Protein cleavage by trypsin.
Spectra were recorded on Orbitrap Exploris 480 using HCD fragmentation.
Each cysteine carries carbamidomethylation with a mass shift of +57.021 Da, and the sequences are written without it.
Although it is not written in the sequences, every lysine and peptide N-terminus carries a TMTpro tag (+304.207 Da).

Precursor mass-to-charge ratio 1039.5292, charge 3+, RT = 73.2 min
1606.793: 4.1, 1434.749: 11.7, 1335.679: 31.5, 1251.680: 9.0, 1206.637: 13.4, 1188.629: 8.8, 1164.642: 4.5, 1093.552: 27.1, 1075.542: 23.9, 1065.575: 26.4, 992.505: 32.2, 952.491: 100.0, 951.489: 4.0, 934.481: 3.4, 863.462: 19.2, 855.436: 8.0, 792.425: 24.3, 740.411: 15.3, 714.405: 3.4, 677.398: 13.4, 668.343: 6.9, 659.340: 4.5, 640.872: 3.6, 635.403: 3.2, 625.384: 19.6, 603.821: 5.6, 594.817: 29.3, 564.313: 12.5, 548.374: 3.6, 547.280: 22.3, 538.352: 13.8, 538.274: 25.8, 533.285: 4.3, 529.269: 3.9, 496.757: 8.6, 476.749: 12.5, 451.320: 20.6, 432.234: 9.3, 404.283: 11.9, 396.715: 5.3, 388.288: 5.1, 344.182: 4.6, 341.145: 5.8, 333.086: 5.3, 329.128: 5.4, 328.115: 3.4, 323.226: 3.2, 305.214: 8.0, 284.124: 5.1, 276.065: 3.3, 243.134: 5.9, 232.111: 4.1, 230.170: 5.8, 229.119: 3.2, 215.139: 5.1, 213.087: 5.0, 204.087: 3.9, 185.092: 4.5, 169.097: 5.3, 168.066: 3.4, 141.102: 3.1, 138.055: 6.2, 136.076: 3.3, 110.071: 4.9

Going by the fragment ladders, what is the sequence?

The precursor at m/z 1039.5292 with charge 3+ has a neutral mass of 3115.566 Da.

The y ions, taken from the C-terminus, build up from water plus a proton (19.018):
y1 451.320: +432.302 = K(+304.21)
y2 538.352: +87.032 = S
y3 625.384: +87.032 = S
y4 740.411: +115.027 = D
y5 855.436: +115.025 = D
y6 952.491: +97.055 = P
y7 1065.575: +113.084 = L/I
y8 1164.642: +99.067 = V
y9 1251.680: +87.038 = S
From the last y ion to the whole peptide (MH+): 1864.89 = a gap of unknown composition

Beginning at a proton (1.007), read the b ions from the N-terminus:
b1 404.283: +403.276 = V with the terminal +304.21
b2 564.313: +160.030 = C(+57.02)
b3 677.398: +113.085 = L/I
b4 792.425: +115.027 = D
b5 863.462: +71.037 = A
b6 992.505: +129.043 = E
b7 1093.552: +101.047 = T
b8 1206.637: +113.085 = L/I
b9 1335.679: +129.042 = E
b10 1434.749: +99.070 = V
b12 1606.793: +172.044 = a gap that may be D + G (this step gives no order)

b 1606.793 plus y 1251.680 differs from the neutral mass plus two protons by 259.11 = a gap that may be C(+57.02) + V, or M + Q (this step gives no order)

Together the steps give VCLDAETLEV[172.044 Da][259.11 Da]SVLPDDSSK, with each open stretch written as its mass. Mass does not tell L from I, so L stands for either.

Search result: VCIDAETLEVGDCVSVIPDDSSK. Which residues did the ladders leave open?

The gap of 172.044 is GD, calculated 172.048.
The gap of 259.11 is C(+57.02)V, calculated 259.099.
Whole peptide: calculated 3115.555 Da, measured 3115.566.

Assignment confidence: near certain
Fragment ions: 451.320 (y1); 538.352 (y2); 625.384 (y3); 740.411 (y4); 855.436 (y5); 952.491 (y6); 476.749 (y6^2); 1065.575 (y7); 1164.642 (y8); 1251.680 (y9); 404.283 (b1); 564.313 (b2); 677.398 (b3); 792.425 (b4); 863.462 (b5); 992.505 (b6); 1093.552 (b7); 1206.637 (b8); 1335.679 (b9); 1434.749 (b10); 1606.793 (b12); 934.481 (y6-H2O); 1075.542 (b7-H2O); 1188.629 (b8-H2O); 185.092 (internal PD-CO); 213.087 (internal PD); 215.139 (internal TL); 229.119 (internal ID); 243.134 (internal LE); 276.065 (internal DC); 328.115 (internal PDD); 333.086 (internal GDC); 344.182 (internal ETL); 305.214 (cleaved tag)